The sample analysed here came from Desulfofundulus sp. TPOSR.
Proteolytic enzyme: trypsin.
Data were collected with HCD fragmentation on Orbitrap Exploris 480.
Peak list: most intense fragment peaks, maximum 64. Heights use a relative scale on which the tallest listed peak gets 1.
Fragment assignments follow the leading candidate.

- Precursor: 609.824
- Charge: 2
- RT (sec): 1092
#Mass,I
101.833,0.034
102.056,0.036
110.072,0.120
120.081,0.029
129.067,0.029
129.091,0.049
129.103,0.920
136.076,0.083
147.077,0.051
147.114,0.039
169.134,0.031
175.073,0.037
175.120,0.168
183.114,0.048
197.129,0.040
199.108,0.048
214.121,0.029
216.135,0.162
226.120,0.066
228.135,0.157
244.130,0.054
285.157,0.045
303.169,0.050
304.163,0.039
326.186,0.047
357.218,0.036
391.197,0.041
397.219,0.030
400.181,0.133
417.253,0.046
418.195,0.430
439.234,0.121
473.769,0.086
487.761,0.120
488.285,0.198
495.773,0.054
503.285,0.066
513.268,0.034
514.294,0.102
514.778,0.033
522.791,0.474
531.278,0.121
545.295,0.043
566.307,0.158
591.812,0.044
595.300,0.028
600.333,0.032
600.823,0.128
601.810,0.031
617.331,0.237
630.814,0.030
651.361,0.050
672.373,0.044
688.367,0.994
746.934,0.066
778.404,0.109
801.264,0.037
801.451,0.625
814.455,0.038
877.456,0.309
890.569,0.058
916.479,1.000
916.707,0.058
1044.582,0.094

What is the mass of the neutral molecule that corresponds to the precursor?
1217.633 Da, from (m/z − 1.00728) × 2.

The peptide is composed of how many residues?
11 residues long.

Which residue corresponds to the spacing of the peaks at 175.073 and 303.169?
The spacing of 128.096 matches lysine (K), whose residue mass is 128.095.

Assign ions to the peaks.
102.056 is Imm-E | 147.077 is a2 | 175.073 is b2 | 175.120 is y1 | 216.135 is internal-SK | 244.130 is internal-KD | 285.157 is b3-H2O | 303.169 is b3 | 304.163 is y2 | 357.218 is internal-KDI | 400.181 is b4-H2O | 417.253 is y3 | 418.195 is b4 | 488.285 is y4 | 503.285 is a5 | 513.268 is b5-H2O | 522.791 is y9++ | 531.278 is b5 | 566.307 is y10++ | 600.823 is precursor-H2O++ | 617.331 is y5 | 688.367 is y6 | 801.451 is y7 | 916.479 is y8 | 1044.582 is y9

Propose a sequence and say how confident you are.
SSKDIAEALER (99%)